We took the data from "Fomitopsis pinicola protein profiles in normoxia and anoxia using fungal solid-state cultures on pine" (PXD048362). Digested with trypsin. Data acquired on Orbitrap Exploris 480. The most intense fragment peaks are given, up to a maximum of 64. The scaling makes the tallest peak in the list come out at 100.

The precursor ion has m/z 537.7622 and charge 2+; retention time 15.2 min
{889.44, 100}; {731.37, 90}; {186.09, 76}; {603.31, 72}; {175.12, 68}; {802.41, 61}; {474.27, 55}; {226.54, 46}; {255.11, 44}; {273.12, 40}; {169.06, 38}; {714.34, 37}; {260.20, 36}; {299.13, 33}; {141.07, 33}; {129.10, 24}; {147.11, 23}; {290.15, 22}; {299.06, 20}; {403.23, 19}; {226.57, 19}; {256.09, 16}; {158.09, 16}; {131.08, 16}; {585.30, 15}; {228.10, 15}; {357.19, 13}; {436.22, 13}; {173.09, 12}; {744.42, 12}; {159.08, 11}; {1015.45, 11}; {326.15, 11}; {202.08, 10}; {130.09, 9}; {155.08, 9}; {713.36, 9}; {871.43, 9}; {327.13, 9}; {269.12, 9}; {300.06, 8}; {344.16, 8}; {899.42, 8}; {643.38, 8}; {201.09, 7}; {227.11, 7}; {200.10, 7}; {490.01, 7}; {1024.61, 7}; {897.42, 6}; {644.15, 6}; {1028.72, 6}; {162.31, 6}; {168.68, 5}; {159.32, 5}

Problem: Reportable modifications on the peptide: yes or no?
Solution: None.

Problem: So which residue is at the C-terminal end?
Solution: R, that is, arginine.

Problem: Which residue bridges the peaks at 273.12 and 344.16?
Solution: Subtraction gives 71.04, which matches the residue mass of alanine (A) (71.04).

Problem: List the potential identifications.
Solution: ANSAQEAIDR (confidence 99%)

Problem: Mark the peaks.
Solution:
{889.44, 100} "y8"; {731.37, 90} "y6"; {186.09, 76} "b2"; {603.31, 72} "y5"; {175.12, 68} "y1"; {802.41, 61} "y7"; {474.27, 55} "y4"; {226.54, 46} "?"; {255.11, 44} "b3-H2O"; {273.12, 40} "b3"; {169.06, 38} "b2-NH3"; {714.34, 37} "y6-NH3"; {260.20, 36} "?"; {299.13, 33} "?"; {141.07, 33} "int. SA-H2O"; {129.10, 24} "?"; {147.11, 23} "?"; {290.15, 22} "y2"; {299.06, 20} "?"; {403.23, 19} "y3"; {226.57, 19} "?"; {256.09, 16} "b3-NH3"; {158.09, 16} "a2"; {131.08, 16} "int. SA-CO"; {585.30, 15} "y5-H2O"; {228.10, 15} "?"; {357.19, 13} "y6-H2O 2+"; {436.22, 13} "y8-H2O 2+"; {173.09, 12} "int. EA-CO"; {744.42, 12} "?"; {159.08, 11} "int. SA"; {1015.45, 11} "?"; {326.15, 11} "b4-H2O"; {202.08, 10} "int. NS"; {130.09, 9} "?"; {155.08, 9} "?"; {713.36, 9} "y6-H2O"; {871.43, 9} "y8-H2O"; {327.13, 9} "b4-NH3"; {269.12, 9} "?"; {300.06, 8} "?"; {344.16, 8} "b4"; {899.42, 8} "?"; {643.38, 8} "?"; {201.09, 7} "int. EA"; {227.11, 7} "?"; {200.10, 7} "int. AQ"; {490.01, 7} "?"; {1024.61, 7} "?"; {897.42, 6} "?"; {644.15, 6} "?"; {1028.72, 6} "?"; {162.31, 6} "?"; {168.68, 5} "?"; {159.32, 5} "?"

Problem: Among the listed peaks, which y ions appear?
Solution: y1, y2, y3, y4, y5, y6, y7 and y8.